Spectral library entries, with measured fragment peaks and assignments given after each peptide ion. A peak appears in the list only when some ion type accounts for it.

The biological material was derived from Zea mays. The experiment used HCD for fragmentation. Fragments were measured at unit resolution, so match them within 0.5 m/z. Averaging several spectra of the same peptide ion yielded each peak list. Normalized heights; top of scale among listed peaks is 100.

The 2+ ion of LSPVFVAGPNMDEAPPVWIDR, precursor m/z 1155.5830
175.17	20 (y1)
369.28	10 (a4)
397.32	11 (b4)
403.33	16 (y3)
544.40	19 (b5)
589.42	25 (y4)
643.50	13 (b6)
785.51	11 (y6)
882.60	100 (y7)
883.60	42 (y7 iso1)
953.64	29 (y8)
954.62	17 (y8 iso1)
1082.62	32 (y9)
1083.61	20 (y9 iso1)
1197.65	22 (y10)
1198.68	11 (y10 iso1)
1539.80	47 (y13)
1540.84	44 (y13 iso1)
1596.86	85 (y14)
1597.84	67 (y14 iso1)
1667.88	65 (y15)
1668.85	54 (y15 iso1)
1766.91	16 (y16)
1767.91	15 (y16 iso1)
Match confidence: near certain

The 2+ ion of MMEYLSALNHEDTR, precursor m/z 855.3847
235.04	57 (a2)
392.06	67 (b3)
884.39	34 (y7)
955.40	36 (y8)
1042.43	100 (y9)
1043.43	69 (y9 iso1)
1155.53	49 (y10)
1156.51	35 (y10 iso1)
1319.57	19 (b11)
1447.63	13 (y12)
Match confidence: near certain

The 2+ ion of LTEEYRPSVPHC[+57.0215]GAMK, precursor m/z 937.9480
129.26	16 (y1-H2O)
278.14	16 (y2)
406.33	35 (y4)
566.42	61 (y5)
655.57	26 (b11^2+)
702.02	31 (y12^2+)
735.71	23 (b12^2+)
764.24	60 (b13^2+)
782.38	15 (y7-H2O)
792.47	32 (b6)
799.72	81 (b14^2+)
800.45	100 (y7)
801.47	33 (y7 iso1)
865.24	21 (b15^2+)
929.27	51 (parent-H2O^2+)
1047.60	69 (a9)
1075.59	77 (b9)
1076.59	62 (b9 iso1)
1083.61	25 (y10)
1084.60	15 (y10 iso1)
1309.71	39 (b11)
1310.76	34 (b11 iso1)
Match confidence: near certain